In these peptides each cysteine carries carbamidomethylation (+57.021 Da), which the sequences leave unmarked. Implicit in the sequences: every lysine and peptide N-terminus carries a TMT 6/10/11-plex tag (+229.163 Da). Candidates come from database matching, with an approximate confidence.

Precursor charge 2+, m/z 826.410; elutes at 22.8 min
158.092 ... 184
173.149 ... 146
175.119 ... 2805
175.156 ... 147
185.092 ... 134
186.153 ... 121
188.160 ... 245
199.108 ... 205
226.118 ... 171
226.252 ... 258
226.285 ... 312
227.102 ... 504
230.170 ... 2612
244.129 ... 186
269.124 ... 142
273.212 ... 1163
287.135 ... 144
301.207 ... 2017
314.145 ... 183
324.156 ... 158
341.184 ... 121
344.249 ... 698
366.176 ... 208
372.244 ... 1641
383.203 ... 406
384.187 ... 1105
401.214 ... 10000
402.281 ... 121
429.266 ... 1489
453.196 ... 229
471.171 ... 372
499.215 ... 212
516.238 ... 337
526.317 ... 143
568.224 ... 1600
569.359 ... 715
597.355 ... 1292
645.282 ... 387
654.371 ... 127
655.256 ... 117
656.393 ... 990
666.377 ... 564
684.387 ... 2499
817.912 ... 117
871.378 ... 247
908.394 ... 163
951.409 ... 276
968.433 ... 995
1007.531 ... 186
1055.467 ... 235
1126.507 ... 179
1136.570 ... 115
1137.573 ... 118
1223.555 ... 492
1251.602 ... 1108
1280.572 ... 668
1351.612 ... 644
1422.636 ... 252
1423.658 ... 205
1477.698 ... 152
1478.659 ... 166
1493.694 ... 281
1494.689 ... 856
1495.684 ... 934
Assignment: AAGPASPPEEDPER
Probability correct: 99%
PTMs: only the fixed ones
Elemental formula: C67[13C]4H111N18[15N]O26
Explained intensity: 88%
Cleavages seen: 11 of 13
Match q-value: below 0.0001
Protein match: Zinc finger protein 512B (ZNF512B, Q96KM6)
Organism: Homo sapiens
Observed mass: 1650.805 Da
Assignments: 401.214 (y3); 175.119 (y1); 230.170 (tag ion); 684.387 (b6); 301.207 (b1); 372.244 (b2); 568.224 (int PPEED); 429.266 (b3); 597.355 (b5); 273.212 (a1); 1251.602 (b11); 384.187 (y3-NH3); 968.433 (y8); 656.393 (a6); 569.359 (a5); 344.249 (a2); 1280.572 (y12); 1351.612 (y13); 666.377 (b6-H2O); 227.102 (int PE); 1223.555 (y11); 383.203 (y3-H2O); 645.282 (y5); 471.171 (int PEED); 516.238 (y4); 951.409 (y8-NH3); 871.378 (y7); 1055.467 (y9); 453.196 (int PPEE); 499.215 (y4-NH3); 199.108 (int PE-CO); 1007.531 (b9); 158.092 (y1-NH3); 1126.507 (y10); 226.118 (int AGP); 324.156 (int PPE); 1477.698 (b13); 287.135 (y2-NH3); 526.317 (b4); 185.092 (int SP); 1137.573 (b10 isotope); 1136.570 (b10)

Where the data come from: Sample from Homo sapiens. Recorded for this sample: strain: SaOS-2; material: osteosarcoma cells; tmt mix: MST4 overexpression and empty vector control, three replicates each. Proteins were digested with trypsin. The spectra come from Orbitrap Fusion, and fragmentation was by HCD.